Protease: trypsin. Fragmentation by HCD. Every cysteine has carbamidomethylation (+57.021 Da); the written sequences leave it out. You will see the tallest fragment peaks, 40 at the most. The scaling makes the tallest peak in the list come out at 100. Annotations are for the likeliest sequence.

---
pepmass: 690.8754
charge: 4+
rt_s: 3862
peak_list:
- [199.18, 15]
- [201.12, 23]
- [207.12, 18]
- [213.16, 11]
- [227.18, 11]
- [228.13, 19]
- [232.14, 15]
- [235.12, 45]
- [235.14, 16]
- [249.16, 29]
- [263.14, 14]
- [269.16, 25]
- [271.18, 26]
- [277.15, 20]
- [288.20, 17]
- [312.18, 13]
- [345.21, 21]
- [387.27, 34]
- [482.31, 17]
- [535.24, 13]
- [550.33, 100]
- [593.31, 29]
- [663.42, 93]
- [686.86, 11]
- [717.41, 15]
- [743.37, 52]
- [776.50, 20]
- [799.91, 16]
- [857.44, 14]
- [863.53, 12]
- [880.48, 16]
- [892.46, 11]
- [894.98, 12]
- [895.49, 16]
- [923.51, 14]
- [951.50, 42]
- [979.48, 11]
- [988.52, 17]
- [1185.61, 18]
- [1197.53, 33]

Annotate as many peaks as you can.
288.20 is y_2 +IR, 387.27 is y_3 +V, 550.33 is y_4 +Y, 663.42 is y_5 +L, 776.50 is y_6 +L, 863.53 is y_7 +S, 277.15 is b_2 +LY, 717.41 is b_6, 880.48 is b_7 +Y, 951.50 is b_8 +A, 1185.61 is b_10 +PH, 593.31 is b_10++, 743.37 is b_12++ +WN, 799.91 is b_13++ +I, 892.46 is b_15++ +NA, 271.18 is y_2-NH3, 249.16 is a_2, 923.51 is a_8, 199.18 is int(LL-CO), 201.12 is int(SL), 207.12 is int(PH-CO), 213.16 is int(VI), 227.18 is int(LL), 228.13 is int(NI), 235.12 is int(PH), 235.14 is int(YV-CO), 263.14 is int(YV), 535.24 is int(PHWN)

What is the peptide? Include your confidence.
LYRNGIYAPHWNINANSLLYVIR, 99%